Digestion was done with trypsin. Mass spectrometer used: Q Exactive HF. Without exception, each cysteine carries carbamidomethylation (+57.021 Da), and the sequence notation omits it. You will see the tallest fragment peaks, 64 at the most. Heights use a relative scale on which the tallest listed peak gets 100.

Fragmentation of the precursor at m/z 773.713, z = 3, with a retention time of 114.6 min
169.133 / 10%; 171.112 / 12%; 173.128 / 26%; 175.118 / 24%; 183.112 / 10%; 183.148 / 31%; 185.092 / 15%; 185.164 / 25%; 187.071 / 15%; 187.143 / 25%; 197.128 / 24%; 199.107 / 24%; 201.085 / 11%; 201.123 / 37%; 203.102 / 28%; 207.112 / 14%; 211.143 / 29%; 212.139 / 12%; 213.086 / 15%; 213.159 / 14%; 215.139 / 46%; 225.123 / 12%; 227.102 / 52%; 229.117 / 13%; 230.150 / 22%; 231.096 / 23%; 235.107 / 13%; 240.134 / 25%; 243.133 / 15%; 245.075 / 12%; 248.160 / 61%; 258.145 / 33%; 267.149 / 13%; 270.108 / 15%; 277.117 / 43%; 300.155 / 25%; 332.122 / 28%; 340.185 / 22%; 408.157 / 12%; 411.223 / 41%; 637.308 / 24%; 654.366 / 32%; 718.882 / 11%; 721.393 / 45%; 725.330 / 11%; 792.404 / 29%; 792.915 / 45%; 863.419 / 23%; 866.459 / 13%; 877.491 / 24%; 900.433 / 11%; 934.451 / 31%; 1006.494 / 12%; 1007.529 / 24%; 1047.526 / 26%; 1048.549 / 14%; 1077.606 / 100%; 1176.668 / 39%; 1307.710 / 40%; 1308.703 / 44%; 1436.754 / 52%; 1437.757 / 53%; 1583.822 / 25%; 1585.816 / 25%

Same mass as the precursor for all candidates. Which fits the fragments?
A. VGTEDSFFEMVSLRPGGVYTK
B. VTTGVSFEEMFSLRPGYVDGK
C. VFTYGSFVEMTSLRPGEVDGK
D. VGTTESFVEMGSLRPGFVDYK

Best fit: A

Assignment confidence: 98%
Peak assignments: a3 = 230.150, b3-H2O = 240.134, y2 = 248.160, b3 = 258.145, FEM internal = 408.157, y3 = 411.223, y12^2+ = 654.366, y13^2+ = 718.882, y7 = 721.393, y8 = 877.491, y10 = 1077.606, y11 = 1176.668, y12 = 1307.710, y12 isotope = 1308.703, y13 = 1436.754, y13 isotope = 1437.757, y14 = 1583.822